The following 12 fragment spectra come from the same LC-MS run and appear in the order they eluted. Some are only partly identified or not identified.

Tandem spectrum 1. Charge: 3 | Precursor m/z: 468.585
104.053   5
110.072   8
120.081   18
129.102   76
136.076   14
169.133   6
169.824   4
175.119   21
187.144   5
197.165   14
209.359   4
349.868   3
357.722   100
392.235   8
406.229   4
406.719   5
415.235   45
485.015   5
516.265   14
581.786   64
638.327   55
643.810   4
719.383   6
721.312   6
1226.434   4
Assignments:
175.119	y1 +R
357.722	y6^2
415.235	y7^2 +N[+0.9840]
516.265	y9^2 +SD
581.786	y10^2 +M
638.327	y11^2 +L
406.719	y7-NH3^2
104.053	Imm-M
Peptide: KLMSDN[+0.9840]GVRVQR
How sure: 98%
Calculated mass: 1402.7351 Da | Bonds covered: 6 of 11 | Taxon: Homo sapiens | Observed mass: 1402.733 Da | Stretches of unproven order: S4-D5, G7-Q11

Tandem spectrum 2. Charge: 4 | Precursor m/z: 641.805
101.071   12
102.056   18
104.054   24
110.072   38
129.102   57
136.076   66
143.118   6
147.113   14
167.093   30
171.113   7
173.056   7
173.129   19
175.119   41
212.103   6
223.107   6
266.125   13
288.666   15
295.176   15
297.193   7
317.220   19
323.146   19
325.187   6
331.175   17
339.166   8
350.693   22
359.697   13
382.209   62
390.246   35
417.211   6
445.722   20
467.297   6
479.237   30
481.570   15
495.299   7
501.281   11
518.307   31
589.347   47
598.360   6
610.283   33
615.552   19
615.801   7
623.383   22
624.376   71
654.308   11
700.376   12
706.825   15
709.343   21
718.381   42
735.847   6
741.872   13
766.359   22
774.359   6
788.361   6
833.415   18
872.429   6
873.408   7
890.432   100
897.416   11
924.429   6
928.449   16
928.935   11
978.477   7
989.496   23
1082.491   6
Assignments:
175.119	y1 +R
390.246	y3 +SK
518.307	y4 +Q
589.347	y5 +A
295.176	y5^2
718.381	y6 +E
359.697	y6^2
833.415	y7 +D
417.211	y7^2
890.432	y8 +G
445.722	y8^2
989.496	y9 +V
741.872	y13^2
928.449	y17^2
323.146	b2 +H[+57.0215]Q
479.237	b4 +GV
610.283	b5 +M
709.343	b6 +V
766.359	b7 +G
897.416	b8 +M
1082.491	b10 +GQ
706.825	b13^2 +KDS
788.361	b14^2 +Y
501.281	y4-NH3
700.376	y6-H2O
350.693	y6-H2O^2
872.429	y8-H2O
873.408	y8-NH3
654.308	b12-H2O^2
167.093	a1
173.056	internal GD
101.071	Imm-Q
102.056	Imm-E
104.054	Imm-M
110.072	Imm-H
136.076	Imm-Y
Peptide: H[+57.0215]QGVMVGMGQKDSYVGDEAQSKR
How sure: 45%
Competing matches: [+57.0215]-HQGVMVGMGQKDSYVGDEAQSKR (confidence 20%); HQGVM[+57.0215]VGMGQKDSYVGDEAQSKR (confidence 5%)
These differ only in where the modification sits.
Observed mass: 2563.191 Da

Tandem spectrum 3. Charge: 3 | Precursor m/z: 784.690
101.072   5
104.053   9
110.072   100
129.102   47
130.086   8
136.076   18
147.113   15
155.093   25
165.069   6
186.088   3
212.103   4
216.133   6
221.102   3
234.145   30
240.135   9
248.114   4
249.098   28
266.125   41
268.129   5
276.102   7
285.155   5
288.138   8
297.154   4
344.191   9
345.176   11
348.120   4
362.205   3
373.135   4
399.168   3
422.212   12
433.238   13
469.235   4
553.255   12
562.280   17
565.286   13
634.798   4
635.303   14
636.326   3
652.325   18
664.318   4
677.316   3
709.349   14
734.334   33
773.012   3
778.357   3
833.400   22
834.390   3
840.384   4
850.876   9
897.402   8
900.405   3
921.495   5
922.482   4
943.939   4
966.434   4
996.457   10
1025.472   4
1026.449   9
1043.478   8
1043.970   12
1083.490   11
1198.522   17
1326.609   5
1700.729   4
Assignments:
147.113	y1 +K
234.145	y2 +S
362.205	y3 +Q
433.238	y4 +A
562.280	y5 +E
677.316	y6 +D
734.334	y7 +G
833.400	y8 +V
996.457	y9 +Y
1083.490	y10 +S
1198.522	y11 +D
1326.609	y12 +K
1700.729	y16
850.876	y16^2
900.405	y17^2 +V
1043.970	y20^2 +GVM
266.125	b2 +HQ
422.212	b4 +GV
553.255	b5 +M
652.325	b6 +V
709.349	b7 +G
840.384	b8 +M
897.402	b9 +G
1026.449	b10 +Q[+0.9840]
129.102	y1-H2O
130.086	y1-NH3
216.133	y2-H2O
344.191	y3-H2O
345.176	y3-NH3
248.114	b2-H2O
249.098	b2-NH3
268.129	b5-H2O^2
635.303	b6-NH3
186.088	internal QG
285.155	internal QGV
288.138	internal GVM
373.135	internal GDEA
101.072	Imm-Q
104.053	Imm-M
110.072	Imm-H
136.076	Imm-Y
Peptide: HQGVMVGMGQ[+0.9840]KDSYVGDEAQSK
How sure: 95%
Calculated mass: 2351.0522 Da | Bonds covered: 19 of 21 | Observed mass: 2351.048 Da | Stretches of unproven order: H1-Q2, G3-V4

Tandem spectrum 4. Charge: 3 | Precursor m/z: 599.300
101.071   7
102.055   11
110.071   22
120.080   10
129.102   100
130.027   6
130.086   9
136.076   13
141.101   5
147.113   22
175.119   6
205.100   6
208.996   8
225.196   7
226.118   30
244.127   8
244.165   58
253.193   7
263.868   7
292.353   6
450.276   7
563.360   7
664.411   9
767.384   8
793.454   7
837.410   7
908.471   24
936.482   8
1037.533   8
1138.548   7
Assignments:
147.113	y1 +K
450.276	y3 +RF
563.360	y4 +I
664.411	y5 +T
793.454	y6 +E
908.471	y7 +D
1037.533	y8 +E
1138.548	y9 +T
244.127	b2 +DK
129.102	y1-H2O
130.086	y1-NH3
767.384	y13-H2O^2
226.118	b2-H2O
101.071	Imm-Q
102.055	Imm-E
120.080	Imm-F
Peptide: DKQGDITEDETIRFK at M+1
How sure: 95%
Calculated mass: 1793.8796 Da | Bonds covered: 9 of 14 | Taxon: Homo sapiens | Observed mass: 1794.878 Da (M+1 peak) | Stretches of unproven order: D1-K2, Q3-I6, R13-F14

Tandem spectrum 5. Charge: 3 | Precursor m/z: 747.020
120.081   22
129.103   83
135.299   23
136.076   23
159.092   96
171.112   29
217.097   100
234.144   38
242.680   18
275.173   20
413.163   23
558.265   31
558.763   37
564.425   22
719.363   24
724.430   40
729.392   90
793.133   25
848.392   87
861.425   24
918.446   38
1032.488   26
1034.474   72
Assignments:
234.144	y2 +SK
719.363	y6
848.392	y7 +E
1034.474	y8 +W
861.425	b8
918.446	b9 +G
1032.488	b10 +N
129.103	y1-H2O
558.265	b11-H2O^2
558.763	b11-NH3^2
120.081	Imm-F
159.092	Imm-W
Peptide: TIRDNFGGGNTAWEEENLSK at M+1
How sure: 90%
Calculated mass: 2237.0349 Da | Bonds covered: 7 of 19 | Taxon: Homo sapiens | Observed mass: 2238.038 Da (M+1 peak) | Stretches of unproven order: T1-G8, T11-A12, E15-L18, S19-K20

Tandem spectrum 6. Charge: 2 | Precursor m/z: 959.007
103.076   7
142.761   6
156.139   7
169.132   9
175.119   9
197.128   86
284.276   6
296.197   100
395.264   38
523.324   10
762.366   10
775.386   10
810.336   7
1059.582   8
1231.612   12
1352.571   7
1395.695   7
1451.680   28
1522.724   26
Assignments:
175.119	y1 +R
775.386	y7
1059.582	y10 +VGK
1231.612	y12 +GD
1451.680	y14 +GY
1522.724	y15 +A
197.128	b2 +[+26.0157]-VA
296.197	b3 +V
395.264	b4 +V
523.324	b6 +AG
169.132	a2
Peptide: [+26.0157]-VAVVAGYGDVGKGC[+57.0215]AQALR
How sure: 90%
Calculated mass: 1915.9938 Da | Bonds covered: 9 of 18 | Taxon: Homo sapiens | Observed mass: 1915.999 Da | Stretches of unproven order: V1-A2, G8-D9, V10-K12, G13-L18

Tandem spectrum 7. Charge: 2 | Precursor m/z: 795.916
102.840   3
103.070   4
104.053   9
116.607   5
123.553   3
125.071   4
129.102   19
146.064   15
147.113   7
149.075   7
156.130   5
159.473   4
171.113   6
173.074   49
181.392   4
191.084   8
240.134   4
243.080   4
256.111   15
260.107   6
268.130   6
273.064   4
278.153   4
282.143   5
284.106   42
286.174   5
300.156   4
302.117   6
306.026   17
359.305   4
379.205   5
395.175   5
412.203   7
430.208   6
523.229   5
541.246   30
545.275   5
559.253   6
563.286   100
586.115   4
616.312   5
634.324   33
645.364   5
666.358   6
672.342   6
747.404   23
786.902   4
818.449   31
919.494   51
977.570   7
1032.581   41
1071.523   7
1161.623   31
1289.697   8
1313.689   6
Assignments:
147.113	y1 +K
278.153	y2 +M
379.205	y3 +T
563.286	y5 +PS
634.324	y6 +A
747.404	y7 +L
818.449	y8 +A
919.494	y9 +T
1032.581	y10 +I
1161.623	y11 +E
1289.697	y12 +K
645.364	y12^2
302.117	b2 +[+42.0106]-MQ
430.208	b3 +K
559.253	b4 +E
672.342	b5 +I
1313.689	b12
129.102	y1-H2O
545.275	y5-H2O
616.312	y6-H2O
284.106	b2-H2O
412.203	b3-H2O
541.246	b4-H2O
146.064	a1
786.902	precursor-H2O^2
286.174	internal ITA
104.053	Imm-M
Peptide: [+42.0106]-MQKEITALAPSTMK
How sure: 75%
Observed mass: 1589.817 Da

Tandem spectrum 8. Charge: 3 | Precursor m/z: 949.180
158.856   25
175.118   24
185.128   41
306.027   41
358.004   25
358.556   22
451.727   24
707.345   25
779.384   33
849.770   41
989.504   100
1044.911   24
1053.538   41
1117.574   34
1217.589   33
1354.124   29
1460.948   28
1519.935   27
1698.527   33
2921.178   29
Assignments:
175.118	y1 +R
989.504	y18^2
1053.538	y19^2 +K
1117.574	y20^2 +Q
849.770	y23^3 +LEA
185.128	b2 +AL
Peptide: ALLLEAQKGPVSLQEAIREQASSYSR at M+1
How sure: 60%
Observed mass: 2844.518 Da (M+1 peak)

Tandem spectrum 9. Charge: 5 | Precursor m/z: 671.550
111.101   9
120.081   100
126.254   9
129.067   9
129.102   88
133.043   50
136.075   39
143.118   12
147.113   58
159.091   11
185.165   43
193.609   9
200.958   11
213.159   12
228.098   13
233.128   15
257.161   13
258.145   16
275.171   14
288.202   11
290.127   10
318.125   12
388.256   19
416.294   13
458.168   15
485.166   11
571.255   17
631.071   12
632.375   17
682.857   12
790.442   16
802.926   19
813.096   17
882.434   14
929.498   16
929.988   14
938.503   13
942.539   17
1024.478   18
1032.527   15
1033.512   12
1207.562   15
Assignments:
147.113	y1 +K
275.171	y2 +Q
388.256	y3 +I
632.375	y5 +ML
790.442	y7 +SA
1032.527	y11
213.159	b2 +IV
942.539	b9
802.926	b15^2
938.503	b18^2 +LAS
129.102	y1-H2O
257.161	y2-H2O
258.145	y2-NH3
929.498	b18-H2O^2
929.988	b18-NH3^2
185.165	a2
133.043	Imm-C(cam)
136.075	Imm-Y
Peptide: IVGHLTHALKQGEYGLASIC[+57.0215]N[+0.9840]GGGGASAMLIQK at M+1
How sure: 75%
Competing matches: IVGHLTHALKQGEYGLASIC[+57.0215]NGGGGASAMLIQK at M+2 (confidence 15%)
Deamidation and a 13C precursor both add about 1 Da.
Taxon: Homo sapiens | Observed mass: 3352.714 Da (M+1 peak)

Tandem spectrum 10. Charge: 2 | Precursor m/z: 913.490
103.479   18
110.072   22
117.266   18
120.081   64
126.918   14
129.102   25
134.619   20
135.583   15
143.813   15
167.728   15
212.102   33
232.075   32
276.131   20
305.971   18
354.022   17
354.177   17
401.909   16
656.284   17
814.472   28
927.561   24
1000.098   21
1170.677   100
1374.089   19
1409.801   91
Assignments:
814.472	y6
927.561	y7 +I
1170.677	y10 +GSV
1409.801	y13 +PAA
232.075	b2 +AC[+57.0215]
656.284	b7
212.102	internal NP
354.177	internal ANPA
Peptide: AC[+57.0215]ANPAAGSVILLE[+57.0215]NLR
How sure: 35%
Observed mass: 1824.965 Da

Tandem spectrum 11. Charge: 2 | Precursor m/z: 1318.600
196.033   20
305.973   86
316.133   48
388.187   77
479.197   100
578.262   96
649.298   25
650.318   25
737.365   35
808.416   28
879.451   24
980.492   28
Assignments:
737.365	y7
808.416	y8 +A
316.133	b2 +[+42.0106]-LC[+57.0215]
479.197	b3 +Y
578.262	b4 +V
649.298	b5 +A
Peptide: [+42.0106]-LC[+57.0215]YVALDFEQEM[+15.9949]ATVASSSSLEK
How sure: 40%
Observed mass: 2635.185 Da

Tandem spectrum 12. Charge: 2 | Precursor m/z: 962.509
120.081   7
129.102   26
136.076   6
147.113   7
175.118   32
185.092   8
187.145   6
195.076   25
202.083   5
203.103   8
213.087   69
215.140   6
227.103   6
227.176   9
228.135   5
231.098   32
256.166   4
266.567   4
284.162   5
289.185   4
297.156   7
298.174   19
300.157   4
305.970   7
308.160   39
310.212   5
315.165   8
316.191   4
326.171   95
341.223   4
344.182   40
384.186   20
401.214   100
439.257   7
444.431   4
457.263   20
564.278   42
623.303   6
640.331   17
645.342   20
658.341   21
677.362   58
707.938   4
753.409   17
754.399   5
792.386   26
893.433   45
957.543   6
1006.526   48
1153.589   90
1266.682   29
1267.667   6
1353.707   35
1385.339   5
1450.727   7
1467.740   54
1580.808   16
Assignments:
175.118	y1 +R
401.214	y3 +PE
564.278	y4 +Y
677.362	y5 +L
792.386	y6 +D
893.433	y7 +T
1006.526	y8 +L
1153.589	y9 +F
1266.682	y10 +L
1353.707	y11 +S
1467.740	y12 +N
231.098	b2 +[+42.0106]-ST
344.182	b3 +L
457.263	b4 +I
658.341	b6 +NS
384.186	y3-NH3
1450.727	y12-NH3
213.087	b2-H2O
326.171	b3-H2O
439.257	b4-H2O
640.331	b6-H2O
753.409	b7-H2O
754.399	b7-NH3
203.103	a2
316.191	a3
187.145	internal TL-CO
202.083	internal NS
215.140	internal TL
227.103	internal PE
227.176	internal LI
228.135	internal IN
297.156	internal INS-H2O
315.165	internal INS
120.081	Imm-F
136.076	Imm-Y
Peptide: [+42.0106]-STLINSLFLTDLYPER
How sure: 85%
Calculated mass: 1922.9989 Da | Bonds covered: 13 of 15 | Taxon: Homo sapiens | Observed mass: 1923.003 Da | Stretches of unproven order: S1-T2, P14-E15

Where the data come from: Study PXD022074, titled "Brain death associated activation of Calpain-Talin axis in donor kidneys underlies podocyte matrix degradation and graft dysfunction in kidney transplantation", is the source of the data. Sample source (organism): Homo sapiens. Experimental condition: run type: fraction series; material: kidney cortex biopsy, pooled; fraction: gel slice 15. Digestion of the proteins employed trypsin. Mass spectrometer used: Q Exactive HF.